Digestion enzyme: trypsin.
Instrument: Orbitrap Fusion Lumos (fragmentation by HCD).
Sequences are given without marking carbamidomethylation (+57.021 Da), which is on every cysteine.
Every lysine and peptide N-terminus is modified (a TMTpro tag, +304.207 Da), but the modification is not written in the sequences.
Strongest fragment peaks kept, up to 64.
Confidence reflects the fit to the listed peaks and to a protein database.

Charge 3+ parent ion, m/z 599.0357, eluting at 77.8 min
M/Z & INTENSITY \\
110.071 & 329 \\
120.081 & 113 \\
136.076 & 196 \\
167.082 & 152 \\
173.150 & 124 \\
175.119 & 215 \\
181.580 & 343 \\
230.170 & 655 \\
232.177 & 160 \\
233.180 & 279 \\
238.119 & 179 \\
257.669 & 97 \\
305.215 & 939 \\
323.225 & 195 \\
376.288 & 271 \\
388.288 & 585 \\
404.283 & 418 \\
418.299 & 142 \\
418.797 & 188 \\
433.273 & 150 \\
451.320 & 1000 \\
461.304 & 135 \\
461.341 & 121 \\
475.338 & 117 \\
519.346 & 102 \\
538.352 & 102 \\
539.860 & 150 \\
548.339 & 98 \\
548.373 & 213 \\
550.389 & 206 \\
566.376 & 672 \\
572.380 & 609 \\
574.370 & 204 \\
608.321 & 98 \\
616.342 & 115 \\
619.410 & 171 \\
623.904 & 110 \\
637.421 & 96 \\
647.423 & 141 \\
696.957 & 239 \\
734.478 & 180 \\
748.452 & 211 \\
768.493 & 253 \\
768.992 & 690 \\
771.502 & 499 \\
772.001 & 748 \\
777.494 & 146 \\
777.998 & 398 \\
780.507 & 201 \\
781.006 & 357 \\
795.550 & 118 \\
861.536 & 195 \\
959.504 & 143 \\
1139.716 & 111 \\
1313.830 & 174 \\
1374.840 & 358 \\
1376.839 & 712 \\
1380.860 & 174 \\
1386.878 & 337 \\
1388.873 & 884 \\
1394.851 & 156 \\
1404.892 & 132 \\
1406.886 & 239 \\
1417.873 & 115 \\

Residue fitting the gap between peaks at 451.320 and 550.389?
Subtraction gives 99.069, which matches the residue mass of valine (V) (99.068).

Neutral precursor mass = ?
That works out to 1794.085 Da: (m/z − 1.00728) × 3.

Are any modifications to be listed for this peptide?
Yes, the peptide bears phosphorylation on S5.

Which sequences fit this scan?
  VKIES[Phospho]VK (0.99)

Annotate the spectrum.
cleaved tag	305.215
a1	376.288
b1	404.283
b2++	418.797
y1	451.320
b3++	475.338
b4++	539.860
y2	550.389
p-H3PO4+++	566.376
b5-H3PO4++	574.370
y3-H3PO4	619.410
b6-H3PO4++	623.904
y6-H3PO4++	647.423
y4-H3PO4	748.452
y5-H3PO4	861.536